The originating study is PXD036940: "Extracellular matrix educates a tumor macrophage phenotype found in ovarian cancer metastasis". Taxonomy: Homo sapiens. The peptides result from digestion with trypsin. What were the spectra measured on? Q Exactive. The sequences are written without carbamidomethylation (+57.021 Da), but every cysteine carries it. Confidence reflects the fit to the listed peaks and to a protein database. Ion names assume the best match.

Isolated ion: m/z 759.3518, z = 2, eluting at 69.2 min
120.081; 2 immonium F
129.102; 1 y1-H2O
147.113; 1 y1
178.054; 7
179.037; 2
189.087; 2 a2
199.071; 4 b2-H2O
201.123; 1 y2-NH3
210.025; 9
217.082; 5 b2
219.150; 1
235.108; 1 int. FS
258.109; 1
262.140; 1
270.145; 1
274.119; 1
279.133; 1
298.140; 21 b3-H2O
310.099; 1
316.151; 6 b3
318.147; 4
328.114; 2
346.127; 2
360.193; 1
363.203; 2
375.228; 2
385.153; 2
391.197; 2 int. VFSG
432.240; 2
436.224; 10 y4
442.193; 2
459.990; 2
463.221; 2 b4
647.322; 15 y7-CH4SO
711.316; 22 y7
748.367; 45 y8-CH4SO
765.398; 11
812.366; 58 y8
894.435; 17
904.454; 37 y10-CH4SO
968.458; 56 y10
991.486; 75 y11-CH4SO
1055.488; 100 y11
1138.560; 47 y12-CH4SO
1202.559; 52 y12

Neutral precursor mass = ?
With 1.00728 as the proton mass, (m/z − 1.00728) × 2 = 1516.689 Da.

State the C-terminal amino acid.
Lysine [K].

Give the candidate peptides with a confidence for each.
1. DTVFSGVTGAM[Oxidation]SMAK (95%)

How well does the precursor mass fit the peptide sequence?
A theoretical m/z of 759.3524 puts the error at -0.7 ppm.

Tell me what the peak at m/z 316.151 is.
The signal at m/z 316.151 is annotated b3: the first 3 residues (DTV), charge 1+.

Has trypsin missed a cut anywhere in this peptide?
Missed cleavages: none.